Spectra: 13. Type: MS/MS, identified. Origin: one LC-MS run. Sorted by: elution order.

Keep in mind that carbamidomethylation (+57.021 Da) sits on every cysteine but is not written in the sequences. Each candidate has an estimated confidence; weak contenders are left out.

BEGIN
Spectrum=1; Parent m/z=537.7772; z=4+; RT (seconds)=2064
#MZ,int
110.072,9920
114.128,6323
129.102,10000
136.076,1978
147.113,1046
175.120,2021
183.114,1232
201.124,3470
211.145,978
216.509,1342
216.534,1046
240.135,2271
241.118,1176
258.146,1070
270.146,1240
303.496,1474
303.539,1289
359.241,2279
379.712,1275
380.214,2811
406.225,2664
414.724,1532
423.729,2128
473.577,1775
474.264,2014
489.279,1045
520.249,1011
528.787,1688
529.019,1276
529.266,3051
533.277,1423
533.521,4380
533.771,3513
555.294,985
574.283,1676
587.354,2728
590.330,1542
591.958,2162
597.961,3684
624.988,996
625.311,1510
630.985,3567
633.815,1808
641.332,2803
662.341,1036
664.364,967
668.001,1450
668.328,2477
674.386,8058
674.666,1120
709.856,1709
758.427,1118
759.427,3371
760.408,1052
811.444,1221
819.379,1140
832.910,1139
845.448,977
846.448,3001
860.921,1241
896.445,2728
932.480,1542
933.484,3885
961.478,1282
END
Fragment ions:
110.072 → imm(H)
175.120 → y1
183.114 → internal-SI-H2O
201.124 → internal-SI
240.135 → b2-H2O
241.118 → b2-NH3
258.146 → b2
359.241 → y3
406.225 → y7++
473.577 → y13+++
474.264 → y4
520.249 → b11++
533.277 → prec-H2O++++
533.521 → prec-NH3++++
533.771 → prec-NH3++++ iso1
574.283 → y17+++
587.354 → y5
597.961 → y18+++
630.985 → y19+++
633.815 → b13++
641.332 → y12++
674.386 → y6
709.856 → y13++
811.444 → y7
860.921 → y17++
896.445 → y18++
Top candidate: KEVAGSGTHGDLNAHSIDLAR
Assignment confidence: 99%
Competing matches: -
Source protein: Gfo/Idh/MocA family oxidoreductase (KB449_19400, A0ABT6TK90)

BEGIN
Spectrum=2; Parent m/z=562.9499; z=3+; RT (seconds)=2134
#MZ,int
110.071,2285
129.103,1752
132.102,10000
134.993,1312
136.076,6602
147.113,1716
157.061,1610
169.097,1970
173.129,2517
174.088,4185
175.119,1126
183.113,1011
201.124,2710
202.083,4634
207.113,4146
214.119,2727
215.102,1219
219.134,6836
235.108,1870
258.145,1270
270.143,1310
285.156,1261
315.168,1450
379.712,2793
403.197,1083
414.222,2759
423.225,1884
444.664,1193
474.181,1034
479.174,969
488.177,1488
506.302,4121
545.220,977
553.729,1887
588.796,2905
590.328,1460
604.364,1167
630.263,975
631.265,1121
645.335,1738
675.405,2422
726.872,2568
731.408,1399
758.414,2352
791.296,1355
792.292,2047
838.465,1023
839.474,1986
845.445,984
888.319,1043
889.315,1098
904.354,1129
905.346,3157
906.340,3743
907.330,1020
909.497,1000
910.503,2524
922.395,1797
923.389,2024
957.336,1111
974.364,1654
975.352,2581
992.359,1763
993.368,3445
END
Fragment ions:
110.071 → imm(H)
136.076 → imm(Y)
175.119 → y1
207.113 → a2
235.108 → b2
588.796 → y11++
645.335 → y12++
726.872 → y13++
731.408 → y7
Top candidate: AYYLHNGHGDVTALR
Assignment confidence: 90%
Competing matches: -
Source protein: RHS repeat-associated core domain-containing protein (KB449_32005, A0ABT6TRX3)

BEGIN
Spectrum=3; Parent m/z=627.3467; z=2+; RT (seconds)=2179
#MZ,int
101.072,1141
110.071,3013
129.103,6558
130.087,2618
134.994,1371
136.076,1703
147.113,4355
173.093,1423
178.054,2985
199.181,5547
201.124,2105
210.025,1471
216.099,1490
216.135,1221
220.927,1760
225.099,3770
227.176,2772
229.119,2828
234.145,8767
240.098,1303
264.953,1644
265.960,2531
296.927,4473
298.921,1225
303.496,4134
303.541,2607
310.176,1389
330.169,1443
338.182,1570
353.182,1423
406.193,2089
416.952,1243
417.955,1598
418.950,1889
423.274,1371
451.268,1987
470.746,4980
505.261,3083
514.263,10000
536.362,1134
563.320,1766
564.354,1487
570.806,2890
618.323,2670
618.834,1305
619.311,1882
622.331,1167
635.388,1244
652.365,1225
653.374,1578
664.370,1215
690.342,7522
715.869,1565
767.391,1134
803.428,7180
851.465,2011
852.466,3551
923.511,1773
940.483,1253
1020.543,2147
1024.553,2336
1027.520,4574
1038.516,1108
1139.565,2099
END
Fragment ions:
110.071 → imm(H)
129.103 → y1-H2O
130.087 → y1-NH3
147.113 → y1
199.181 → a2
201.124 → internal-LS
216.135 → y2-H2O
225.099 → internal-SH
227.176 → b2
234.145 → y2
338.182 → internal-LSH
406.193 → y4
423.274 → a4
451.268 → b4
470.746 → y9++
505.261 → y5
514.263 → y10++
564.354 → b5
570.806 → y11++
618.834 → prec-NH3++
619.311 → y6
635.388 → b6
690.342 → y7
803.428 → y8
940.483 → y9
1020.543 → b10
1027.520 → y10
Top candidate: LLSHLANVGDSK
Assignment confidence: 99%
Competing matches: -
Source protein: Homocysteine synthase (KB449_21880, A0ABT6TLA0)

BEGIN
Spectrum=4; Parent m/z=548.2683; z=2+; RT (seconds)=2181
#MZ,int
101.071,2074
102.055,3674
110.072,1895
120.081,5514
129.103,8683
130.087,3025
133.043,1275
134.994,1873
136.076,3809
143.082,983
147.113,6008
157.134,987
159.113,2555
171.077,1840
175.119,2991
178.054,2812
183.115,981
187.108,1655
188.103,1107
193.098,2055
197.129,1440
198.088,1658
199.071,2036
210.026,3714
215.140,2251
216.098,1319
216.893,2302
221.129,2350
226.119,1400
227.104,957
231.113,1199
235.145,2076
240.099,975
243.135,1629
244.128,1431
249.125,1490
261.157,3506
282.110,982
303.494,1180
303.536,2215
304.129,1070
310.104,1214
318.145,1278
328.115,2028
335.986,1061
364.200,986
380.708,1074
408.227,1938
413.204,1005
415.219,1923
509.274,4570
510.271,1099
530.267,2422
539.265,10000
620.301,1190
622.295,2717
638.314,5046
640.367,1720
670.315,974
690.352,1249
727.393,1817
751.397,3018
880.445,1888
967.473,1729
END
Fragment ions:
101.071 → a1
102.055 → imm(E)
120.081 → imm(F)
129.103 → y1-H2O
130.087 → y1-NH3
147.113 → y1
188.103 → a2
198.088 → b2-H2O
199.071 → b2-NH3
215.140 → internal-EL-CO
216.098 → b2
221.129 → internal-TF-CO
231.113 → internal-TF-H2O
243.135 → internal-EL
244.128 → y2-NH3
249.125 → internal-TF
261.157 → y2
328.115 → b3-NH3
408.227 → y3
509.274 → y4
539.265 → prec-H2O++
620.301 → y5-H2O
638.314 → y5
751.397 → y6
880.445 → y7
967.473 → y8
Top candidate: QSELETFNK
Assignment confidence: 99%
Competing matches: -

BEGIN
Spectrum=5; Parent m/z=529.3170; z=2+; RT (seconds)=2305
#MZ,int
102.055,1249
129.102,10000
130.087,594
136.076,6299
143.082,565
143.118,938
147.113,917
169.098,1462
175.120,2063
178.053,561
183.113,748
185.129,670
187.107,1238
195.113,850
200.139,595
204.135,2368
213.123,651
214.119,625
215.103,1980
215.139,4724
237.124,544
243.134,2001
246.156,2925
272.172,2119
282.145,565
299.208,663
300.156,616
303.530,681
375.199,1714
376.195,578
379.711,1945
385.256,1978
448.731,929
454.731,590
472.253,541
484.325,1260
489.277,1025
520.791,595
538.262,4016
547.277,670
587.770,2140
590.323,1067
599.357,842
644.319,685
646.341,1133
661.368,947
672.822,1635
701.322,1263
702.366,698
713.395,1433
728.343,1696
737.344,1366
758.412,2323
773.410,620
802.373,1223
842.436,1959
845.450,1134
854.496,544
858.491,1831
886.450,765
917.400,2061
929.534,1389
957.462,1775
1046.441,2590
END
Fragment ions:
129.102 → y1-H2O
130.087 → y1-NH3
147.113 → y1
183.113 → b2-NH3
187.107 → y2-NH3
200.139 → b2
204.135 → y2
299.208 → b3
547.277 → y5
646.341 → y6
854.496 → b8
858.491 → y8
929.534 → y9
Top candidate: KAVLVDIDGK
Assignment confidence: 90%
Competing matches: -

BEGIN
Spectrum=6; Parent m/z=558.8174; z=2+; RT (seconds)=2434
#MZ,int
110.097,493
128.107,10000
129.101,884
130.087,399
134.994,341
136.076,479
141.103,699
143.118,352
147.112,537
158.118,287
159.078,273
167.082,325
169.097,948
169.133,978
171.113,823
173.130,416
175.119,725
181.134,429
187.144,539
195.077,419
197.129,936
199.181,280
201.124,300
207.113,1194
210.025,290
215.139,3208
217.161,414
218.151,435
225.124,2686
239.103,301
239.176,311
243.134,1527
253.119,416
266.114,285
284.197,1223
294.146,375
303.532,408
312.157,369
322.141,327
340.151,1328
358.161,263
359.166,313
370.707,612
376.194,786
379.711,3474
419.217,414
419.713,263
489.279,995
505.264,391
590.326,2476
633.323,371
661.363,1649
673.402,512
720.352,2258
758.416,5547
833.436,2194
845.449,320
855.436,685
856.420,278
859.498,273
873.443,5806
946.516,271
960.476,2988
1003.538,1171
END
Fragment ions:
129.101 → y1-H2O
130.087 → y1-NH3
143.118 → a2
147.112 → y1
171.113 → b2
201.124 → y2-NH3
218.151 → y2
284.197 → b3
505.264 → y5
633.323 → y6
720.352 → y7
833.436 → y8
946.516 → y9
1003.538 → y10
Top candidate: IGILSQSAEAK
Assignment confidence: 85%
Competing matches: LGILSQSAEAK, 15%

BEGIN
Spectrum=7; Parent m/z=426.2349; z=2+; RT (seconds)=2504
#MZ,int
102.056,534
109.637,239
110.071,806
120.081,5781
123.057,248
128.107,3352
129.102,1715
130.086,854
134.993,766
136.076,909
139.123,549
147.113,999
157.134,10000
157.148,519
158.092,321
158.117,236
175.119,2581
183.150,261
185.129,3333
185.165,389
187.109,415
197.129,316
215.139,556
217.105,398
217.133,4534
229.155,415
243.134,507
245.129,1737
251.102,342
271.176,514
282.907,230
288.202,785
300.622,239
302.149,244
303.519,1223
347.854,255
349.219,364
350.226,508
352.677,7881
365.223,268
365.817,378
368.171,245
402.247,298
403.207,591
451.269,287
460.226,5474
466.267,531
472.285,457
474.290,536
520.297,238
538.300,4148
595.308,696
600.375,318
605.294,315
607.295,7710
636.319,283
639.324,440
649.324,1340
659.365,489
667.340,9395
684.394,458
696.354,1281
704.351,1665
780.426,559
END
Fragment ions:
102.056 → imm(E)
136.076 → imm(Y)
157.134 → a2
158.092 → y1-NH3
175.119 → y1
185.129 → b2
271.176 → y2-NH3
288.202 → y2
451.269 → y3
538.300 → y4
667.340 → y5
780.426 → y6
Top candidate: ALESYLR
Assignment confidence: 99%
Competing matches: -
Source protein: Transglutaminase domain-containing protein (KB449_17200, A0ABT6TIQ5)

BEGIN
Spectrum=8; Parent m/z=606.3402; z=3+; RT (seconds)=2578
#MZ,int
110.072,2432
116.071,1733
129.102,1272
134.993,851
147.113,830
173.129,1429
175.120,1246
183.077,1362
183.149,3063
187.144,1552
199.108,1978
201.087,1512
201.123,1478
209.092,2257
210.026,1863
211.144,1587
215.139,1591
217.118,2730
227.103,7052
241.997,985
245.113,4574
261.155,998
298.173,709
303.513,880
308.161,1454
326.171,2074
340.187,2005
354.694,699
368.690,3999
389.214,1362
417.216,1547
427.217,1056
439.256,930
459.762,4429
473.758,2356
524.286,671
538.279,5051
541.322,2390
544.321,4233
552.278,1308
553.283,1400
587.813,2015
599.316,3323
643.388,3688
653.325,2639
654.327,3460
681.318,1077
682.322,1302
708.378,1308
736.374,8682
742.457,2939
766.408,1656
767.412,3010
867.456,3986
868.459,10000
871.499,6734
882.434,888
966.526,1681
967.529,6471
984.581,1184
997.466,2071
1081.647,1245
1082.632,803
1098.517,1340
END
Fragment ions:
110.072 → imm(H)
175.120 → y1
340.187 → internal-PIE
368.690 → b6++
417.216 → b7++
439.256 → internal-PIEV
473.758 → b8++
538.279 → b9++
541.322 → y10++
544.321 → y5
587.813 → b10++
599.316 → b5
643.388 → y6
708.378 → a6
736.374 → b6
742.457 → y7
871.499 → y8
984.581 → y9
Top candidate: RIEAEHPIEVVGAQLR
Assignment confidence: 99%
Competing matches: -
Source protein: Ketol-acid reductoisomerase (NADP(+)) (ilvC, A0ABT6TK08)

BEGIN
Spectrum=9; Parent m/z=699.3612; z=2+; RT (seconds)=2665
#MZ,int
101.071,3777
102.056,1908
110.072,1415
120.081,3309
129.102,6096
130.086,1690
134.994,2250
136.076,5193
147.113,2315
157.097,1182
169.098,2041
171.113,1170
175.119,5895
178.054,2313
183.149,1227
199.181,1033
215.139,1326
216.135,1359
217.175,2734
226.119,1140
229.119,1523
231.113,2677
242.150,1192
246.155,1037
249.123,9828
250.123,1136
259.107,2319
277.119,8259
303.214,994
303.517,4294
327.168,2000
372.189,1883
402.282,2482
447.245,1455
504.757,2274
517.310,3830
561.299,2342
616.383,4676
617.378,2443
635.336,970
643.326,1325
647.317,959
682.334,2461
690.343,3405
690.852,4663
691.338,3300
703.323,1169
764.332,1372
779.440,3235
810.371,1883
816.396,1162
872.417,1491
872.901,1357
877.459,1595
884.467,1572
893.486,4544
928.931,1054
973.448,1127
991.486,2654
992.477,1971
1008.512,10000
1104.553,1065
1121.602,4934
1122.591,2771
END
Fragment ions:
102.056 → a1
120.081 → imm(F)
136.076 → imm(Y)
175.119 → y1
229.119 → internal-ID
249.123 → a2
259.107 → b2-H2O
277.119 → b2
303.214 → y2
372.189 → b3-H2O
402.282 → y3
447.245 → y7++
504.757 → y8++
517.310 → y4
561.299 → y9++
616.383 → y5
690.343 → prec-H2O++
690.852 → prec-NH3++
764.332 → b6-H2O
779.440 → y6
893.486 → y7
991.486 → y8-NH3
1008.512 → y8
1121.602 → y9
Top candidate: EFIDNYVDVKR
Assignment confidence: 99%
Competing matches: -
Source protein: Glutamine synthetase (glnA, A0ABT6TCY0)

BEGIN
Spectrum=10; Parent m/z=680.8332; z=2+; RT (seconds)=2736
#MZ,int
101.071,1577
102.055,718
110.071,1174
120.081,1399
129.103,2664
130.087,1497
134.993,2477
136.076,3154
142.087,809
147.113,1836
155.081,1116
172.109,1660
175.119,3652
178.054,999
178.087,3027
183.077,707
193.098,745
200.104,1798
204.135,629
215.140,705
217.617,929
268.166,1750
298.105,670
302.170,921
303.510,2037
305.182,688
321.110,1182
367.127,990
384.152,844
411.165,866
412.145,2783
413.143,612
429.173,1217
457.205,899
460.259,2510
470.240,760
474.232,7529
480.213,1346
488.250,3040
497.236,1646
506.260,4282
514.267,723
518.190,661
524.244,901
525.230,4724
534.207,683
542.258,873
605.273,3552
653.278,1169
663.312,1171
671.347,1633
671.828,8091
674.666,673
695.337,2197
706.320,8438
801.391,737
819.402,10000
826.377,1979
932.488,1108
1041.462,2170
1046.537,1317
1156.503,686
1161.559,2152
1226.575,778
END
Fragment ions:
101.071 → a1
172.109 → a2
175.119 → y1
183.077 → b2-NH3
200.104 → b2
215.140 → internal-LT
298.105 → b3-NH3
411.165 → b4-H2O
412.145 → b4-NH3
429.173 → b4
457.205 → y4-NH3
474.232 → y4
524.244 → b5-H2O
525.230 → b5-NH3
542.258 → b5
605.273 → y5
671.828 → prec-H2O++
706.320 → y6
801.391 → y7-H2O
819.402 → y7
932.488 → y8
1046.537 → y9
1161.559 → y10
Top candidate: QADNILTMPSDR
Assignment confidence: 99%
Competing matches: -
Source protein: DNA-directed RNA polymerase subunit beta (rpoB, A0ABT6T956)

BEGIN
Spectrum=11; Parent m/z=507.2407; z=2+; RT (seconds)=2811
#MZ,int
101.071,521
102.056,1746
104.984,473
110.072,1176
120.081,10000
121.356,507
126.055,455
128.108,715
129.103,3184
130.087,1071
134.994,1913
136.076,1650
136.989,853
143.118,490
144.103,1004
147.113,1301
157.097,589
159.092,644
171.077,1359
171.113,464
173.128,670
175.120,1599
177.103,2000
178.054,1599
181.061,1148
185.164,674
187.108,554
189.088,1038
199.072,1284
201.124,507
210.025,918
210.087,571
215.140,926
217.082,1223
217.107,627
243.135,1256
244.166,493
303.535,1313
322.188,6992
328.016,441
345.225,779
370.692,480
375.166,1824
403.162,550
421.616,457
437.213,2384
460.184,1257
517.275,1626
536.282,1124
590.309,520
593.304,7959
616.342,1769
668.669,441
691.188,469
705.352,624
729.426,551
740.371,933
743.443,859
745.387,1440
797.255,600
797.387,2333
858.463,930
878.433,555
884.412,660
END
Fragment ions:
102.056 → a1
120.081 → imm(F)
129.103 → internal-GV-CO
157.097 → internal-GV
175.120 → y1
189.088 → a2
199.072 → b2-H2O
217.082 → b2
322.188 → y2
370.692 → y6++
403.162 → b4-H2O
437.213 → y3
460.184 → b5-H2O
536.282 → y4
593.304 → y5
740.371 → y6
797.387 → y7
884.412 → y8
Top candidate: ESGFGVDFR
Assignment confidence: 99%
Competing matches: -
Source protein: Pseudouridine-5'-phosphate glycosidase (psuG, A0ABT6TQY6)

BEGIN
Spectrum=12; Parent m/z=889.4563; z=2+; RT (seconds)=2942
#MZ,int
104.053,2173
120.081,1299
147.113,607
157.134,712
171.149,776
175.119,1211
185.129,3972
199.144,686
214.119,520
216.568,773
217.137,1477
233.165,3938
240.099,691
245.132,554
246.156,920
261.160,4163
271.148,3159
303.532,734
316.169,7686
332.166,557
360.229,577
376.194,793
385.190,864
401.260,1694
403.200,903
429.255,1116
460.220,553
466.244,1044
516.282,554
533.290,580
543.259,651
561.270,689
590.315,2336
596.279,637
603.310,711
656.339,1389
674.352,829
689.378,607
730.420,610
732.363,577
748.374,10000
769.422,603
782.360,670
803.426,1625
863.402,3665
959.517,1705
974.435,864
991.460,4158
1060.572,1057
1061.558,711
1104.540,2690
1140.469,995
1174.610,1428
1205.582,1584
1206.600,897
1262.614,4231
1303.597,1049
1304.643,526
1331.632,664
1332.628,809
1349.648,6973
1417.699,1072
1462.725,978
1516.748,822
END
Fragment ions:
104.053 → imm(M)
157.134 → a2
175.119 → y1
185.129 → b2
217.137 → internal-MI-CO
245.132 → internal-MI
246.156 → y2
316.169 → b3
332.166 → internal-MIS
401.260 → a4
403.200 → internal-AMIS
429.255 → b4
466.244 → y4
516.282 → b5
603.310 → y11++
656.339 → b7-H2O
674.352 → b7
748.374 → y7
769.422 → b8-H2O
863.402 → y8
974.435 → y9-NH3
991.460 → y9
1104.540 → y10
1205.582 → y11
1262.614 → y12
1331.632 → y13-H2O
1332.628 → y13-NH3
1349.648 → y13
1462.725 → y14
Top candidate: IAMISGTLQDPANGYAR
Assignment confidence: 90%
Competing matches: -

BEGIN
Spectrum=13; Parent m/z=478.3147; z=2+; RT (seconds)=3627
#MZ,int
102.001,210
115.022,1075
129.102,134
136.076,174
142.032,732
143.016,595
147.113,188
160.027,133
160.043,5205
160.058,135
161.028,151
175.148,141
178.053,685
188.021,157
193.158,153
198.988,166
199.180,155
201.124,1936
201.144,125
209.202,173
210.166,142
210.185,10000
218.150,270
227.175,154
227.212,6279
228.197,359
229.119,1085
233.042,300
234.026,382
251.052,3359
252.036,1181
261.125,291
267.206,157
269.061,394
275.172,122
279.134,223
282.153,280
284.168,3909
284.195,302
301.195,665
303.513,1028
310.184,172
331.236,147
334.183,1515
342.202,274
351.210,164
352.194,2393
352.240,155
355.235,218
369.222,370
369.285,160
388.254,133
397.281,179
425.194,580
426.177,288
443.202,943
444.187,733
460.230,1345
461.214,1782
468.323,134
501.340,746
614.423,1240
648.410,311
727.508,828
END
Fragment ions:
129.102 → y1-H2O
147.113 → y1
201.124 → a2
218.150 → y2
229.119 → b2
331.236 → y3
342.202 → b3
501.340 → y5
614.423 → y6
727.508 → y7
Top candidate: DLILGLIAK
Assignment confidence: 90%
Competing matches: -
Source protein: 3-isopropylmalate dehydratase large subunit (leuC, A0ABT6TGW5)

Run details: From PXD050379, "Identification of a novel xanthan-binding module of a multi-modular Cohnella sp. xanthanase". The analysed material came from Cohnella sp. Sample details: strain: 56 VKM B-36720; genome: JAZDQE000000000; material: culture supernatant (secretome); extract: in-gel tryptic digest. Proteins were proteolysed with trypsin. Fragmentation: HCD; instrument: Q Exactive HF.